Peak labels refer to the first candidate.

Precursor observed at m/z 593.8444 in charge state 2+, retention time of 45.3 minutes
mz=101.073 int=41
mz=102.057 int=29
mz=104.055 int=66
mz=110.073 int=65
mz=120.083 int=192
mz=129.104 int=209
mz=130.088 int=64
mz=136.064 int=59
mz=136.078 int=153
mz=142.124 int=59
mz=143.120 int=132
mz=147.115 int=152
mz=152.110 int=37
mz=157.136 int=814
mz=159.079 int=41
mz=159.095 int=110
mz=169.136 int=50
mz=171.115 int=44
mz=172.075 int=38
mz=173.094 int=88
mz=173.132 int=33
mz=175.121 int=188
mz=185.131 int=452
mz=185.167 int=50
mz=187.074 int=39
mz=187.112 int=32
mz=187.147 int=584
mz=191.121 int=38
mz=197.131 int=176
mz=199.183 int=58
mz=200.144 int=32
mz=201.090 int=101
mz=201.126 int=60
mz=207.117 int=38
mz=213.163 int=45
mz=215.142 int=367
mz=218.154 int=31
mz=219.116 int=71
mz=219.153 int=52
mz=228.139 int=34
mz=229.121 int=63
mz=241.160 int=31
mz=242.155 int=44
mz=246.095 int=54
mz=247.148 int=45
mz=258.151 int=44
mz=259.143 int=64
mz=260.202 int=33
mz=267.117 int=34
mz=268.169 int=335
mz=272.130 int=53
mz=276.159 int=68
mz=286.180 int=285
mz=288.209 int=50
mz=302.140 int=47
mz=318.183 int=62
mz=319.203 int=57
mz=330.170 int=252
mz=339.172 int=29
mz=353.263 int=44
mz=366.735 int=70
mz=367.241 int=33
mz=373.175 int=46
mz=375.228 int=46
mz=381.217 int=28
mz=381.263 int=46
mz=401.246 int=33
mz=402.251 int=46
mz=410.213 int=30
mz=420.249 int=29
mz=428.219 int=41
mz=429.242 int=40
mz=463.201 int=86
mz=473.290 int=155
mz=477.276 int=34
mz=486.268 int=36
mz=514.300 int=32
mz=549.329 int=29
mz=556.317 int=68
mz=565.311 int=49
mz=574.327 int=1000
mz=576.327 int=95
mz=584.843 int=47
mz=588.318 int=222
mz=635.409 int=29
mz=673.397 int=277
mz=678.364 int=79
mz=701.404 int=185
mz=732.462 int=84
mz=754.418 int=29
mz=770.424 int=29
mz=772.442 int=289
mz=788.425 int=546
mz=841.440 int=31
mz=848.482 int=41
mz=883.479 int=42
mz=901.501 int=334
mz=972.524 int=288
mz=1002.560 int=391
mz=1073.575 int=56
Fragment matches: y(1) (147.115), y(2) (218.154), y(3) (319.203), y(4) (420.249), y(5) (477.276), y(6) (574.327), y(7) (673.397), y(8) (788.425), y(10) (1002.560), b(2) (185.131), b(3) (286.180), y(1)-H2O (129.104), y(1)-NH3 (130.088), y(2)-H2O (200.144), y(2)-NH3 (201.126), y(6)-H2O (556.317), b(3)-H2O (268.169), a(2) (157.136), parent-H2O^2+ (584.843), internal-GT (159.079), internal-VP-CO (169.136), internal-TA (173.094), internal-VP (197.131), internal-LD (229.121), internal-TLD (330.170), internal-PGTTA (428.219), internal-TLDV (429.242)
Peptide matches: {"AITLDVPGTTAK": "secure, 99%"}
Modifications: none
Molecular formula: C52H91N13O18
Precursor error: +11.6 ppm
Matched intensity: 48%
Apparently also in the isolation window: LTAEAIDAGGIR/2 at m/z 593.83, with y(1) (175.121), b(2) (215.142), y(2) (288.209), y(4) (402.251), y(5) (473.290), y(6) (588.318), y(7) (701.404), y(8) (772.442), y(10) (972.524), y(11) (1073.575)

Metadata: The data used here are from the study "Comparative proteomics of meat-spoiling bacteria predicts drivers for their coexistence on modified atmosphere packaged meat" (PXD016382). The sample: material: bacterial cells; medium: meat simulation medium; time: exponential growth phase. Proteolytic enzyme: trypsin. Spectra were acquired by HCD fragmentation; the instrument was Q Exactive HF-X.